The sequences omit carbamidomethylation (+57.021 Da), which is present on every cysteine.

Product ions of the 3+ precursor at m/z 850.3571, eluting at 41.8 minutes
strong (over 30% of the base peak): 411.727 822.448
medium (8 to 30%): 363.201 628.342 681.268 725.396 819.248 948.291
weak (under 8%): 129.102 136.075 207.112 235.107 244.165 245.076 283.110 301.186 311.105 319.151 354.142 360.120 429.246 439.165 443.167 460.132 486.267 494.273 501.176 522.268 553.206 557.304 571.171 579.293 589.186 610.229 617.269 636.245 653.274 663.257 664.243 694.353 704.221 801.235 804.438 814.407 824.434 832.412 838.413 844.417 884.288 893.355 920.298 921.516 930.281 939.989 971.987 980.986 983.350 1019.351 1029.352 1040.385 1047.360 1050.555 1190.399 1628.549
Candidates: {"M[+15.9949]YQGGGAPDM[+15.9949]GGDDDEVPPAAGGAGPK": "99%"}
Modified residues: oxidation on M1 and oxidation on M10 | Elemental formula: C104H157N29O42S2 | Theoretical neutral mass: 2548.0482 Da | Bond coverage: 17 of 26 | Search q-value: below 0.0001 | Protein's organism: Pisum sativum | Measured neutral mass: 2548.049 Da | Stretches of unproven order: M1-Y2, P8-D9, G11-D15, G23-A24, P26-K27
Peak assignments: 129.102 = y1-H2O; 136.075 = Imm-Y; 244.165 = y2; 245.076 = int(DE); 283.110 = a2; 301.186 = y3; 311.105 = b2; 360.120 = int(PDM[+15.9949]); 363.201 = y9++; 411.727 = y10++; 429.246 = y5; 439.165 = b3; 486.267 = y6; 553.206 = b5; 557.304 = y7; 610.229 = b6; 617.269 = b7-CH4SO; 628.342 = y8; 653.274 = a7; 663.257 = b7-H2O; 664.243 = b7-NH3; 681.268 = b7; 725.396 = y9; 822.448 = y10; 893.355 = b9; 921.516 = y11; 1040.385 = b10; 1050.555 = y12; 1628.549 = b16

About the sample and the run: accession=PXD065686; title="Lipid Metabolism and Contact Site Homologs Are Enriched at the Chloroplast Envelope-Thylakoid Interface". Taxon: Lathyrus oleraceus. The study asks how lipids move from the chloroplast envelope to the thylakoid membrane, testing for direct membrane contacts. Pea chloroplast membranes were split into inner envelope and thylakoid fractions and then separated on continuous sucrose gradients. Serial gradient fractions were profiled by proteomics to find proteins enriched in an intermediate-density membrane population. enzyme=trypsin. Spectra from Orbitrap Eclipse.